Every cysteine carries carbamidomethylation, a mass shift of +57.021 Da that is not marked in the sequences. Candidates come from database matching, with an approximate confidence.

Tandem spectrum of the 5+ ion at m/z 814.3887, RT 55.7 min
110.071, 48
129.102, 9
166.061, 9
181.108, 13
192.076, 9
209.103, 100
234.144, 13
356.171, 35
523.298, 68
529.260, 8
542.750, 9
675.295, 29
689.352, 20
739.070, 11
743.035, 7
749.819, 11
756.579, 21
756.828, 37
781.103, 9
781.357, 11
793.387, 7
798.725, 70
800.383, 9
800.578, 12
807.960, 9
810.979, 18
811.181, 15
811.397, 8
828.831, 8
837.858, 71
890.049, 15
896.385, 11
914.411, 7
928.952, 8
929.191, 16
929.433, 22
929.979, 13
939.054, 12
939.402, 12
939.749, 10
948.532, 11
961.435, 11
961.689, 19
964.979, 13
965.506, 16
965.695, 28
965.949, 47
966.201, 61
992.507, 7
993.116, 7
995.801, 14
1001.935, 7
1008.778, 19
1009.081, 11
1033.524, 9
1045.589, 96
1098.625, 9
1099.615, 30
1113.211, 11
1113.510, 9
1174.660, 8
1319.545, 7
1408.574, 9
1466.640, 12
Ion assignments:
mz,ion
110.071,imm(H)
129.102,y1-H2O
181.108,a2
209.103,b2
234.144,y2
356.171,b3
523.298,y9++
542.750,b10++
689.352,y19+++
798.725,y22+++
810.979,p-NH3^5
811.181,p-NH3^5 iso1
837.858,b16++
929.433,b9-H2O
948.532,y8
1033.524,y19++
1045.589,y9
ID: AHFFTQGSAHSDTTADPACHASSSLTAHEPPLLYDLSK (prob. 60%)
Neutral mass: 4066.907 Da

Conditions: The sample comes from Homo sapiens. Digestion enzyme: trypsin. Fragmentation was carried out by HCD.